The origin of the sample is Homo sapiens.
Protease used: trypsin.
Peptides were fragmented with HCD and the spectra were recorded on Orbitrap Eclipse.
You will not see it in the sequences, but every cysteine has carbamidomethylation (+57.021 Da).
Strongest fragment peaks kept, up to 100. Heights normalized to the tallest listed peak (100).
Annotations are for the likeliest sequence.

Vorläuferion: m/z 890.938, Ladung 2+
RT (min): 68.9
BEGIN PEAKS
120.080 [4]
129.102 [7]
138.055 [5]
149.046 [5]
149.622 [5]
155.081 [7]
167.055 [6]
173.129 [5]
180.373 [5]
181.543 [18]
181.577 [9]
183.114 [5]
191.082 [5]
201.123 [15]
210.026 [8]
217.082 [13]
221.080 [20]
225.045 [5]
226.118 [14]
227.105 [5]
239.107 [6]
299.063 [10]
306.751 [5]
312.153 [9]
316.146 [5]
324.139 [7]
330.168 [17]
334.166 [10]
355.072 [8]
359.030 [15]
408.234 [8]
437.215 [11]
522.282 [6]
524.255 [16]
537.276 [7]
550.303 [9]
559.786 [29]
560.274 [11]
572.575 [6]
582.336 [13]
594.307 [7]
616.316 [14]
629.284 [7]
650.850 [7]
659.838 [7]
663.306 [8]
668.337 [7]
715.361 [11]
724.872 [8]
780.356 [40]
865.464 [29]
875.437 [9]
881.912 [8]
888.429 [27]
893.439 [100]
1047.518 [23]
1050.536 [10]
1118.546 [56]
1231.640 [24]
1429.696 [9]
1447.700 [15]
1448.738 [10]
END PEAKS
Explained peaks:
mz,ion
221.080,y2
334.166,y3
888.429,y9
437.215,b4
550.303,b5
780.356,b7
893.439,b8
1047.518,b10
524.255,b10^2
1118.546,b11
559.786,b11^2
1231.640,b12
616.316,b12^2
659.838,b13^2
1447.700,b14
316.146,y3-H2O
875.437,b8-H2O
1429.696,b14-H2O
715.361,b14-H2O^2
881.912,precursor-H2O^2
155.081,int. PG
173.129,int. LS-CO
183.114,int. LS-H2O
201.123,int. LS
217.082,int. SE
226.118,int. PGA
330.168,int. LSE
What it could be:
1) AVEHLDDLPGALSELSD [confident, 99%]
Explained intensity: 64%; From protein: Hemoglobin subunit alpha (HBA, P01966); Species: Bos taurus; Measured neutral mass: 1779.861 Da; Stretches of unproven order: A1-H4, P9-G10, S16-D17